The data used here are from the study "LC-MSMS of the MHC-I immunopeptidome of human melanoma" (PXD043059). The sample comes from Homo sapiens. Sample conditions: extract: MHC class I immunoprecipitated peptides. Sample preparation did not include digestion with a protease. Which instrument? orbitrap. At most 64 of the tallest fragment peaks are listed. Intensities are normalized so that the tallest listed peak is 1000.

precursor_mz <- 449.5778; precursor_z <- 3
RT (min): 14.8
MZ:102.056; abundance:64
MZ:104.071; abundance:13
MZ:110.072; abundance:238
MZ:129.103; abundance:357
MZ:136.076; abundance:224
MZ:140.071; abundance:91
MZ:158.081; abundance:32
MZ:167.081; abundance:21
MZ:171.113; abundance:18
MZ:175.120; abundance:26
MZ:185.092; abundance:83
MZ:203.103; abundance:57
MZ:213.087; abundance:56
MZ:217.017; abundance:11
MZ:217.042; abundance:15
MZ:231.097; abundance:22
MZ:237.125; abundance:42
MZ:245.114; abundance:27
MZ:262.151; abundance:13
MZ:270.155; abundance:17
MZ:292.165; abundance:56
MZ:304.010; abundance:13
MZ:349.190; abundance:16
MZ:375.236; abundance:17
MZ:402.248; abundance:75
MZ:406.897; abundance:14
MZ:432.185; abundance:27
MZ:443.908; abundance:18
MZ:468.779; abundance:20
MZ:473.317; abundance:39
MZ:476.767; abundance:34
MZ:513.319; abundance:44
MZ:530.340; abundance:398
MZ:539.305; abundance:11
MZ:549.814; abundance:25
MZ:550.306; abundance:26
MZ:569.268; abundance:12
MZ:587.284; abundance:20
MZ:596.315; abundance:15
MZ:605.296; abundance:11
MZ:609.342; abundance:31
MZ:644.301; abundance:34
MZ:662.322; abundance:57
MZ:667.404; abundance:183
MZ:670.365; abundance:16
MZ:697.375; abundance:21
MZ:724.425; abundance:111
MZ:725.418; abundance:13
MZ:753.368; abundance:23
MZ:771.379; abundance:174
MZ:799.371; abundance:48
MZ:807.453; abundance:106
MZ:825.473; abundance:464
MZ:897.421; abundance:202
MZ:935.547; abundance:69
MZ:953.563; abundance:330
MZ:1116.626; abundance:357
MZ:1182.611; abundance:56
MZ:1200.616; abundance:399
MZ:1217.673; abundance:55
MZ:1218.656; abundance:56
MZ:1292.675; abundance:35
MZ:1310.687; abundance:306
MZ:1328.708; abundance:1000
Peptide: ETYKTGHGLRGK
Probability correct: 99%
Elemental formula: C58H95N19O18 | Calculated monoisotopic mass: 1345.7102 Da | Backbone bonds with an ion: 9 of 11 | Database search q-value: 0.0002 | Protein match: RNA-binding protein RO60 (RO60, P10155) | Residues: 329-340 | Measured neutral mass: 1345.712 Da | Stretches of unproven order: L9-G11
Peak assignments: [(102.056, "a1"), (110.072, "immonium H"), (129.103, "y1-H2O"), (136.076, "immonium Y"), (171.113, "internal-GL"), (203.103, "a2"), (213.087, "b2-H2O"), (231.097, "b2"), (292.165, "internal-YK"), (443.908, "p-NH3+++"), (468.779, "y9-NH3++"), (473.317, "y4"), (513.319, "y5-NH3"), (530.340, "y5"), (549.814, "y10-H2O++"), (550.306, "y10-NH3++"), (605.296, "b5-H2O"), (609.342, "y11++"), (662.322, "b6-H2O"), (667.404, "y6"), (724.425, "y7"), (799.371, "b7-H2O"), (807.453, "y8-H2O"), (825.473, "y8"), (935.547, "y9-H2O"), (953.563, "y9"), (1116.626, "y10"), (1182.611, "b11-H2O"), (1200.616, "b11"), (1217.673, "y11")]